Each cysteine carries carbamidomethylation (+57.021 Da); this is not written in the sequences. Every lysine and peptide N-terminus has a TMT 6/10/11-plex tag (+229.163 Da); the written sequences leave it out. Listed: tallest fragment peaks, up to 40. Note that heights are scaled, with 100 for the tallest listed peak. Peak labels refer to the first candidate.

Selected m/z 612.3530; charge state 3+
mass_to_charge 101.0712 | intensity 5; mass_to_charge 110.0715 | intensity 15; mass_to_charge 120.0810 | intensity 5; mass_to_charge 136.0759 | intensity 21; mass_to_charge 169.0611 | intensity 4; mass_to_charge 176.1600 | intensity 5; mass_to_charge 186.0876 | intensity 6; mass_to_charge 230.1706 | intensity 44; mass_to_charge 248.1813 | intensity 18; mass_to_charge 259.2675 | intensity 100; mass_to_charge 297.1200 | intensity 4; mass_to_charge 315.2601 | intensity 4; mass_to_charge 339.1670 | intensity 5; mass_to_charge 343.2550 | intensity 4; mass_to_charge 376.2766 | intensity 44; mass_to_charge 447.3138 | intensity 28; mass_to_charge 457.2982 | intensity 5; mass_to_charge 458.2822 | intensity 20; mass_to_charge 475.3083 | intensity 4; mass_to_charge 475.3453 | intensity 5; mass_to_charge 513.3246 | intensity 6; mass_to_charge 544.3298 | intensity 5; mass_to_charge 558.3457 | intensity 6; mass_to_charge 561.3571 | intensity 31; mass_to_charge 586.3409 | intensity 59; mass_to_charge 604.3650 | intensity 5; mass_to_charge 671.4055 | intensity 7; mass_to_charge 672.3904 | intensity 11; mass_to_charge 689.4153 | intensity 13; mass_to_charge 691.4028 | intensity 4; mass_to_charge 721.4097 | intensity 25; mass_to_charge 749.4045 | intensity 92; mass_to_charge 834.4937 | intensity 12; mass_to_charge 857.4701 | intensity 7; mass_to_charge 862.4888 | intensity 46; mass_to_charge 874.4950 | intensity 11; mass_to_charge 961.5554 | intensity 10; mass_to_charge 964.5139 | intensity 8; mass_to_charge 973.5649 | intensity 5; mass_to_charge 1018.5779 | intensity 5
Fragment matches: 376.2766: y1; 447.3138: y2; 561.3571: y3; 689.4153: y4; 874.4950: y6; 973.5649: y7; 343.2550: b1; 458.2822: b2; 586.3409: b3; 749.4045: b4; 862.4888: b5; 961.5554: b6; 1018.5779: b7; 544.3298: y3-NH3; 671.4055: y4-H2O; 672.3904: y4-NH3; 857.4701: y6-NH3; 315.2601: a1; 558.3457: a3; 721.4097: a4; 834.4937: a5; 186.0876: internal GQ; 101.0712: imm(Q); 136.0759: imm(Y); 230.1706: whole tag
Suggested sequence: LDQYIVGQQNAK [0.99]
Calculated monoisotopic mass: 1834.0354 Da | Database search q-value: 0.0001 | Protein: ATP-dependent protease ATPase subunit ClpY (clpY, P39778) | Protein positions: 15-26 | Species: Bacillus subtilis | Precursor neutral mass: 1834.037 Da | Order taken from the database: none

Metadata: The sample under study is from Bacillus subtilis PY79. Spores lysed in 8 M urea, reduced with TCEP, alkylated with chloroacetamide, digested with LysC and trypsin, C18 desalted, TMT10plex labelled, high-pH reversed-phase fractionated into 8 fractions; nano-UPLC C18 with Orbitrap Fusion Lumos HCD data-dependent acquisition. Recorded for this sample: strain: PY79; material: mature spores; extract: high pH reversed-phase peptide fraction; fraction: 5. Protease for the digest: trypsin.